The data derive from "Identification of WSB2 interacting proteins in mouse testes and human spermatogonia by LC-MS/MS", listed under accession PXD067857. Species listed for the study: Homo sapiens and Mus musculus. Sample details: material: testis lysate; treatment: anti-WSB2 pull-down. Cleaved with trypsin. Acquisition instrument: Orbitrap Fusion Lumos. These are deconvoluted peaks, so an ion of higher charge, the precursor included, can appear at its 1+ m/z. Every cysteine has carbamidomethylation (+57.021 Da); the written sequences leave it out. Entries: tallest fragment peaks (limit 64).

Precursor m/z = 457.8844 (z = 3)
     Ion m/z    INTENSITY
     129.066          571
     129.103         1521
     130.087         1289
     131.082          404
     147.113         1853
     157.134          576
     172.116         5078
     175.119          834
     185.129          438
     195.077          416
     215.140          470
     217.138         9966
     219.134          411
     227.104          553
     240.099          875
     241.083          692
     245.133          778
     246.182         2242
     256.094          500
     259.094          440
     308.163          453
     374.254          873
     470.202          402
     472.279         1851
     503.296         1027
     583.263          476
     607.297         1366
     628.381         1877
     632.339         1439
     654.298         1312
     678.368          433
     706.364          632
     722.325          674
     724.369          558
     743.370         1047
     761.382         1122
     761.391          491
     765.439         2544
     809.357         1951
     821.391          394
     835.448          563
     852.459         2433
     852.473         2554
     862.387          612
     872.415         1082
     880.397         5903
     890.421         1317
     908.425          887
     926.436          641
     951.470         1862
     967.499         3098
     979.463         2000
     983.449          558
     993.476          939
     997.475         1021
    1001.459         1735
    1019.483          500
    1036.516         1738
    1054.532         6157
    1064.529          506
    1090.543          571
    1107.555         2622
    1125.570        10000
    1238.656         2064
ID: unassigned
Observed mass: 1370.631 Da